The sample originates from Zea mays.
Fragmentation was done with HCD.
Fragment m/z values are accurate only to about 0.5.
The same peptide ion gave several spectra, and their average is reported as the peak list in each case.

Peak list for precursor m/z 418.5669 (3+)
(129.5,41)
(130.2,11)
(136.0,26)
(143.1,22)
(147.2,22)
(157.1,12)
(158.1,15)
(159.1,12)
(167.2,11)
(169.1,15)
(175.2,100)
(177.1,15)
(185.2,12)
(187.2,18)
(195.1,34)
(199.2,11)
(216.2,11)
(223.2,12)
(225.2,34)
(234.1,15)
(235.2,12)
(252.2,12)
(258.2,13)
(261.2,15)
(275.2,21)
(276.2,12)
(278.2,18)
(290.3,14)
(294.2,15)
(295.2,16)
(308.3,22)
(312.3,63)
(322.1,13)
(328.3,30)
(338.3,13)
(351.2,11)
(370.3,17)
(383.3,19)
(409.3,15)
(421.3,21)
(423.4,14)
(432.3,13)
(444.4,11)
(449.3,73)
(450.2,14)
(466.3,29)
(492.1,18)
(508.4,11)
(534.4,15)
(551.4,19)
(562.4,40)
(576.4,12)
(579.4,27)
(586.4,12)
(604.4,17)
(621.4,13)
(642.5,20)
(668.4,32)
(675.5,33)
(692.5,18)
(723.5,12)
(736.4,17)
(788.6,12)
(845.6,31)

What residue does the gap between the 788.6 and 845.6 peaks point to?
The residue mass of glycine (G) is 57.0, which matches the gap of 57.0.

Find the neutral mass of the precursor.
1252.679 Da, from (m/z − 1.00728) × 3.

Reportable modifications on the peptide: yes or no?
No modifications to list.

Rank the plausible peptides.
DGVHGILLHHR
Reliability: high, 99%
Other possibilities: none

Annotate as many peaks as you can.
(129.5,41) [?]
(130.2,11) [?]
(136.0,26) [?]
(143.1,22) [?]
(147.2,22) [?]
(157.1,12) [?]
(158.1,15) [y1-NH3]
(159.1,12) [?]
(167.2,11) [?]
(169.1,15) [?]
(175.2,100) [y1]
(177.1,15) [?]
(185.2,12) [?]
(187.2,18) [?]
(195.1,34) [?]
(199.2,11) [?]
(216.2,11) [?]
(223.2,12) [?]
(225.2,34) [?]
(234.1,15) [?]
(235.2,12) [?]
(252.2,12) [?]
(258.2,13) [?]
(261.2,15) [?]
(275.2,21) [?]
(276.2,12) [?]
(278.2,18) [?]
(290.3,14) [b6²⁺]
(294.2,15) [y2-H2O]
(295.2,16) [y2-NH3]
(308.3,22) [?]
(312.3,63) [y2]
(322.1,13) [?]
(328.3,30) [y8³⁺]
(338.3,13) [?]
(351.2,11) [?]
(370.3,17) [?]
(383.3,19) [?]
(409.3,15) [b4]
(421.3,21) [?]
(423.4,14) [y7²⁺]
(432.3,13) [y3-NH3]
(444.4,11) [?]
(449.3,73) [y3]
(450.2,14) [y3 13C]
(466.3,29) [b5]
(492.1,18) [y8²⁺]
(508.4,11) [?]
(534.4,15) [?]
(551.4,19) [?]
(562.4,40) [y4]
(576.4,12) [?]
(579.4,27) [b6]
(586.4,12) [?]
(604.4,17) [?]
(621.4,13) [?]
(642.5,20) [?]
(668.4,32) [?]
(675.5,33) [y5]
(692.5,18) [b7]
(723.5,12) [?]
(736.4,17) [?]
(788.6,12) [y6]
(845.6,31) [y7]

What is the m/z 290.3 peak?
The signal at m/z 290.3 corresponds to b6²⁺, namely the first 6 residues (DGVHGI), charge 2+.

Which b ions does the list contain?
b4, b5, b6 and b7.

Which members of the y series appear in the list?
y1, y2, y3, y4, y5, y6, y7 and y8.